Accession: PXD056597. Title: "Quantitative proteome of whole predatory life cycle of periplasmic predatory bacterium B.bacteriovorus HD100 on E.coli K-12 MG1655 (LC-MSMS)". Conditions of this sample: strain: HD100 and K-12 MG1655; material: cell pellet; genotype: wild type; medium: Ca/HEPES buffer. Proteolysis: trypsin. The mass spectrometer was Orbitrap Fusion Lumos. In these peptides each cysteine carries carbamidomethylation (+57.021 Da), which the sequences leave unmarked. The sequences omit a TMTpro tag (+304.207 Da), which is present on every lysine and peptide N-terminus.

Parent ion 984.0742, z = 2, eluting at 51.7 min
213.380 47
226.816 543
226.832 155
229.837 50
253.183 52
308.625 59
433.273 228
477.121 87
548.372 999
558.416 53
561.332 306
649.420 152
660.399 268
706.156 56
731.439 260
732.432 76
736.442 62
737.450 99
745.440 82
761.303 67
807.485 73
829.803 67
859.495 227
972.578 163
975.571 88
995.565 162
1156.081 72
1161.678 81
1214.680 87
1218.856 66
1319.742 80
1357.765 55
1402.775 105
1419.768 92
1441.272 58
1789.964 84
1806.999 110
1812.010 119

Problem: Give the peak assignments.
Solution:
- 548.372: y2 +PK
- 649.420: y3 +T
- 736.442: y4 +S
- 807.485: y5 +A
- 995.565: y7 +ST
- 433.273: b1 +Q
- 561.332: b2 +Q
- 660.399: b3 +V
- 731.439: b4 +A
- 859.495: b5 +Q
- 972.578: b6 +L
- 1419.768: b11
- 1214.680: b9-NH3
- 975.571: precursor-NH3^2

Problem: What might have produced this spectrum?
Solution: QQVAQLSTASTPK
Reliability: 0.99

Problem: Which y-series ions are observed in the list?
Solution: y2, y3, y4, y5 and y7.